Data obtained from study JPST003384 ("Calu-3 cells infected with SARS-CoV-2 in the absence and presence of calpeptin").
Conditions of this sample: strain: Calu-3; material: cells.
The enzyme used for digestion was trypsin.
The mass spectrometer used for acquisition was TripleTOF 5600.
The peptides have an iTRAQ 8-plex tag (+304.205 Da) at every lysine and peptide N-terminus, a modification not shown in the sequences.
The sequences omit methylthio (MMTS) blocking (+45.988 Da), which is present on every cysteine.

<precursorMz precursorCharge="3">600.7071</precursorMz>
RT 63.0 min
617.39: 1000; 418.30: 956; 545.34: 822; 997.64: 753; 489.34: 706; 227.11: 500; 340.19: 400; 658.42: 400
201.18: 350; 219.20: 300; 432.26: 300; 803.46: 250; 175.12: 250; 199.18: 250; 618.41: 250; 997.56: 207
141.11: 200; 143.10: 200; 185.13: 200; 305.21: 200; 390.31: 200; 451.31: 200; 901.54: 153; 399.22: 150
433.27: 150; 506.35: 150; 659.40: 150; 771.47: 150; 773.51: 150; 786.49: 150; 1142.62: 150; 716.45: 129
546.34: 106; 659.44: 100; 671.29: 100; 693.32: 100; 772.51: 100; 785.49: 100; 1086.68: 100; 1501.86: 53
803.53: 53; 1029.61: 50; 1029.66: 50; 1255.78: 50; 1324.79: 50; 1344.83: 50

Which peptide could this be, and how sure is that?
{"LAQVSPELLLASVR": "good"}

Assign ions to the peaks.
y4 at 432.26 | y5 at 545.34 | y6 at 658.42 | b1 at 418.30 | b2 at 489.34 | b3 at 617.39 | b4 at 716.45 | b7 at 1029.61 | b9 at 1255.78 | b5-H2O at 785.49 | a1 at 390.31 | internal LA at 185.13 | intact tag at 305.21

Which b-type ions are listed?
b1, b2, b3, b4, b7 and b9.